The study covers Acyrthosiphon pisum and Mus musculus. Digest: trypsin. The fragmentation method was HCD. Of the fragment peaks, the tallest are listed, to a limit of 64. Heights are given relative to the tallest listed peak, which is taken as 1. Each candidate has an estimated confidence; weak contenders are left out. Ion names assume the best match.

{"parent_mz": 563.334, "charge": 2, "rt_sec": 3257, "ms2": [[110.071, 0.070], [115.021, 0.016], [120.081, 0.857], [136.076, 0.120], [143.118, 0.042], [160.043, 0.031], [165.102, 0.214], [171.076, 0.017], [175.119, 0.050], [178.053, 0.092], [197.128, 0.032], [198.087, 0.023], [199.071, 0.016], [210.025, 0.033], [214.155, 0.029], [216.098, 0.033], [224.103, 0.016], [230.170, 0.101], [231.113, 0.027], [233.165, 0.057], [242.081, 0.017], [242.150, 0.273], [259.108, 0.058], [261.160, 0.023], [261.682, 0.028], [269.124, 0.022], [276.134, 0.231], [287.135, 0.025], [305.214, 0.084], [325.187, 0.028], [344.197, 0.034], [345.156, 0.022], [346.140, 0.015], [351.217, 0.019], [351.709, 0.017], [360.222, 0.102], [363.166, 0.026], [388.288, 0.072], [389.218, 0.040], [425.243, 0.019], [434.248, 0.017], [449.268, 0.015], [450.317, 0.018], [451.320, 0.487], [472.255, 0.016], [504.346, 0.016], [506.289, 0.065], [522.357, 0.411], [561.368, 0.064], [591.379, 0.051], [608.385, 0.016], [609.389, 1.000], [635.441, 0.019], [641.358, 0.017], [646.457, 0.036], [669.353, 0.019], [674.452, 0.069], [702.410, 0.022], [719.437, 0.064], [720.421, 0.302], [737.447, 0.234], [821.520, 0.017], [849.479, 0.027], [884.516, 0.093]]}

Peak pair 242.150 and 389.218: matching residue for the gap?
Observed difference: 147.068. Matching residue: phenylalanine (F). Residue mass: 147.068.

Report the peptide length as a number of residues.
Its length is 8 residues.

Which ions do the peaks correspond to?
y1 +K[TMTpro] at 451.320 | y2 +A at 522.357 | y3 +S at 609.389 | y4 +Q at 737.447 | y5 +F at 884.516 | b3 +AGI at 242.150 | b4 +F at 389.218 | y2-H2O at 504.346 | y3-H2O at 591.379 | y4-H2O at 719.437 | y4-NH3 at 720.421 | y4-H2O++ at 360.222 | y5-NH3++ at 434.248 | a3 at 214.155 | internal QS-H2O at 198.087 | internal QS at 216.098 | internal IF-CO at 233.165 | internal IF at 261.160 | internal QSA-H2O at 269.124 | internal FQ at 276.134 | internal QSA at 287.135 | internal FQS-H2O at 345.156 | internal FQS at 363.166 | Imm-F at 120.081 | cleaved tag at 305.214

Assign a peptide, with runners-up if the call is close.
AGIFQSAK[TMTpro] (prob. 99%)

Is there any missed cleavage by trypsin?
There are none.

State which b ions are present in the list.
b3 and b4.

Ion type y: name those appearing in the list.
y1, y2, y3, y4 and y5.